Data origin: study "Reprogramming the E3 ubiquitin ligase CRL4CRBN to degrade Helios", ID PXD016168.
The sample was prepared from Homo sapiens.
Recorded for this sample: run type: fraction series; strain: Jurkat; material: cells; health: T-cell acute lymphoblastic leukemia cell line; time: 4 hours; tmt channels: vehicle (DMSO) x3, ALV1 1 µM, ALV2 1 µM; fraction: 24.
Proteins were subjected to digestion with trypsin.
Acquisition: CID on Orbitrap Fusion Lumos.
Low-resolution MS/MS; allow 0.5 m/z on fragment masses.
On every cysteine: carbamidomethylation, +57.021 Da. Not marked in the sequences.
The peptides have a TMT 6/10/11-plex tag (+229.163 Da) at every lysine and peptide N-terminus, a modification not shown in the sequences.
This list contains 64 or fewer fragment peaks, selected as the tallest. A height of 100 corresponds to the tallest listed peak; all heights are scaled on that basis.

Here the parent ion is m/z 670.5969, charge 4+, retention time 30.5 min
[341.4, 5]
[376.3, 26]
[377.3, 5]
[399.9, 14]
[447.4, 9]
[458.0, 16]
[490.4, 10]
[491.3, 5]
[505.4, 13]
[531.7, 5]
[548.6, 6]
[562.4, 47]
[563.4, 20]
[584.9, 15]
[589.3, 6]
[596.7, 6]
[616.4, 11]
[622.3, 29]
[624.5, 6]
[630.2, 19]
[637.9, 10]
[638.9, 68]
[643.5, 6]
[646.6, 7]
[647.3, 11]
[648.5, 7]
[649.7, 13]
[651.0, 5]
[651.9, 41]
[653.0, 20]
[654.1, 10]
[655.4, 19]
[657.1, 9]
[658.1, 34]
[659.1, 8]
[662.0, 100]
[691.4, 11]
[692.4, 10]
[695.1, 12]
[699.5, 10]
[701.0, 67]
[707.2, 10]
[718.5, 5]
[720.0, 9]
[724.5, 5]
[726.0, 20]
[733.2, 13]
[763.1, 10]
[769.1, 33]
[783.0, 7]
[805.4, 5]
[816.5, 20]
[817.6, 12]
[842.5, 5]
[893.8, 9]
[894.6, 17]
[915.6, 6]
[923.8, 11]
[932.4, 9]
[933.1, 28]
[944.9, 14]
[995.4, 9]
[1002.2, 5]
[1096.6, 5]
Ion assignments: y(1) 376.3, y(2) 505.4, y(3) 562.4, y(4) 691.4, y(6)++ 447.4, y(16)++ 932.4, y(16)+++ 622.3, b(6) 816.5, b(13)++ 733.2, b(18)++ 995.4, y(1) isotope 377.3, y(3) isotope 563.4, b(6) isotope 817.6
Proposed peptide: DPSTSVPASGAHQPPQTTEGEK
Confidence: confident, 99%
PTMs: only the fixed ones | Chemical formula: C108[13C]8H185N29[15N]2O41 | Calculated mass: 2678.3553 Da | Share of listed intensity explained: 22% | Backbone bonds with an ion: 7 of 21 | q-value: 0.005 | Species: Homo sapiens | Measured neutral mass: 2678.358 Da